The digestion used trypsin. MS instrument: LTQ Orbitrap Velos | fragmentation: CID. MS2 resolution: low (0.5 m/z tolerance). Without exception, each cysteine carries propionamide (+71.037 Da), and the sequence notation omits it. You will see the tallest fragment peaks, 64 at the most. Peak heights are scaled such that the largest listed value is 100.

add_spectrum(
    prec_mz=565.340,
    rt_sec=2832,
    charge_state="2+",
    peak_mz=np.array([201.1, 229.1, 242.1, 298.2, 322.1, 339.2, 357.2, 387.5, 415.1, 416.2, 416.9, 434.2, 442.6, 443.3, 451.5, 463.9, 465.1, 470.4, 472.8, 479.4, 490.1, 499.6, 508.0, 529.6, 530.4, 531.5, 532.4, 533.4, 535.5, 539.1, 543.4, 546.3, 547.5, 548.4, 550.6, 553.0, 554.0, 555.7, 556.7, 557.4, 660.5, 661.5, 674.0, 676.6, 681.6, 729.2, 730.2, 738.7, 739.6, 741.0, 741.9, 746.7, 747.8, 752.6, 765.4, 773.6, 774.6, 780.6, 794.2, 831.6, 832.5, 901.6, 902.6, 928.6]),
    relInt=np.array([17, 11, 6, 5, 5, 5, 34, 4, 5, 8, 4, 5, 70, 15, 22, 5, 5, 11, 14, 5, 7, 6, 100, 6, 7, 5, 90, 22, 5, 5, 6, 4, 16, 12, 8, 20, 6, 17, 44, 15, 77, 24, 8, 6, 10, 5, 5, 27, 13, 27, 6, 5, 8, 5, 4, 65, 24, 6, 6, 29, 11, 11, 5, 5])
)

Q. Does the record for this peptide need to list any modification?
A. Modifications to report: none.

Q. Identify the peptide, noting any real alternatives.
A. DLQIKPIFR - 99%

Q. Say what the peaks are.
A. {"y4": 532.4, "y5": 660.5, "y6": 773.6, "y7": 901.6, "y7++": 451.5, "y8++": 508.0, "b2": 229.1, "b3": 357.2, "b4": 470.4, "b3-H2O": 339.2, "a2": 201.1, "a7": 780.6, "precursor-H2O++": 556.7, "y4 isotope": 533.4, "y5 isotope": 661.5, "y6 isotope": 774.6, "y7 isotope": 902.6}

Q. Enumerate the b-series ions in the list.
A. b2, b3 and b4.